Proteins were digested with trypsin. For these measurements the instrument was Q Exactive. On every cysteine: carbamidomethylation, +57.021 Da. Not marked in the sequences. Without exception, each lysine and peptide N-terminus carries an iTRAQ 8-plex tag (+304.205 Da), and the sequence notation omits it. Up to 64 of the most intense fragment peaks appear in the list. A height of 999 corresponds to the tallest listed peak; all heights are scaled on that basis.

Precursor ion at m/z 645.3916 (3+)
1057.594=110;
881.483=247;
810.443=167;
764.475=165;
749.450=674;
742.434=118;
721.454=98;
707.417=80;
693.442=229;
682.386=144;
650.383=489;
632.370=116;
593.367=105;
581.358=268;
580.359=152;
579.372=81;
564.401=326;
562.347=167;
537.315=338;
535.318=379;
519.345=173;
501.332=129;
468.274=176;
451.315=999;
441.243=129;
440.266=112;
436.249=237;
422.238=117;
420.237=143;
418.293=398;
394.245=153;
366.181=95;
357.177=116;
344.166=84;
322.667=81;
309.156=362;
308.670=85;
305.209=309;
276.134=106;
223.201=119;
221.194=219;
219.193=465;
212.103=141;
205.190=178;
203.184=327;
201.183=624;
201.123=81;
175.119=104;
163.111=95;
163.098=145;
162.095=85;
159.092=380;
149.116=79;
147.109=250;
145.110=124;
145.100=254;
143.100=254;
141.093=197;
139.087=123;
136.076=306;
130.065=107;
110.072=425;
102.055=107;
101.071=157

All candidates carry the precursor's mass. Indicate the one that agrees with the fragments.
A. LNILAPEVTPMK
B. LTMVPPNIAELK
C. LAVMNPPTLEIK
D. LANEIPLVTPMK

B (LTMVPPNIAELK). Matched b and y ion counts: 3 for A, 10 for B, 4 for C and 3 for D.

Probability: 0.99
Peak identities: 102.06 [imm E], 305.21 [intact tag], 309.16 [internal PPN], 418.29 [b1], 422.24 [internal PPNI], 451.32 [y1], 501.33 [b2-18], 519.35 [b2], 564.40 [y2], 593.37 [y8^2], 632.37 [b3-18], 650.38 [b3], 693.44 [y3], 721.45 [a4], 749.45 [b4], 764.48 [y4], 1057.59 [b7]